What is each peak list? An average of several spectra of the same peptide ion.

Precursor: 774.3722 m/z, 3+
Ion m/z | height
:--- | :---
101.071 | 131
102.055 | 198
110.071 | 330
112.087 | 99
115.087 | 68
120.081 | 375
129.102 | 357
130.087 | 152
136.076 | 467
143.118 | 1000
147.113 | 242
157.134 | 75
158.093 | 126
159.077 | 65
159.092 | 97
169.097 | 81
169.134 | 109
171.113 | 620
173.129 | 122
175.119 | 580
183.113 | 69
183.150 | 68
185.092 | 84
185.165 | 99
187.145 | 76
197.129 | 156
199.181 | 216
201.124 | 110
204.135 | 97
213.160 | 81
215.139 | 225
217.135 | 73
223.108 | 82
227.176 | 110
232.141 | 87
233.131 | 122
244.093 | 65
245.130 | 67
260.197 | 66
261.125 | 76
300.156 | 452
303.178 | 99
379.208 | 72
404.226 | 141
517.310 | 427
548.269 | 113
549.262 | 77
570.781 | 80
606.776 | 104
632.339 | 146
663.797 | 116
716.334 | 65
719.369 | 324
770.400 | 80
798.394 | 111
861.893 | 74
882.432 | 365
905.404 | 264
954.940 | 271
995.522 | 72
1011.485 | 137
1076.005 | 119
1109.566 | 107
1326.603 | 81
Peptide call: GIEIVSYQGQDNIYSDLTAGR and a sodium ion in place of a proton (+21.982 Da), position not fixed by the fragments
Confidence: near certain, 99%
From protein: Histidine-binding periplasmic protein (hisJ, P0AEU0)
Location: 156-176
Protein's organism: Escherichia coli
Peak labels:
ion	m/z
a2	143.118
b2	171.113
y1	175.119
immonium Y	136.076
b3	300.156
y5	517.310
y8	882.432
y7	719.369
y17 2+	954.940
y16 2+	905.404
int LT	215.139
immonium E	102.055
int LT-H2O	197.129
y6	632.339
y4	404.226
y18 2+	1011.485
immonium Q	101.071
y1-NH3	158.093
y19 2+	1076.005
y10	1109.566
y3	303.178
immonium R-NH3	112.087
int IV-CO	185.165
y2	232.141
b12	1326.603
int IV	213.160
int LT-CO	187.145
y15 2+	861.893
y9	995.522
y13 2+	716.334

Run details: Organism: Escherichia coli. Fragmentation method: HCD.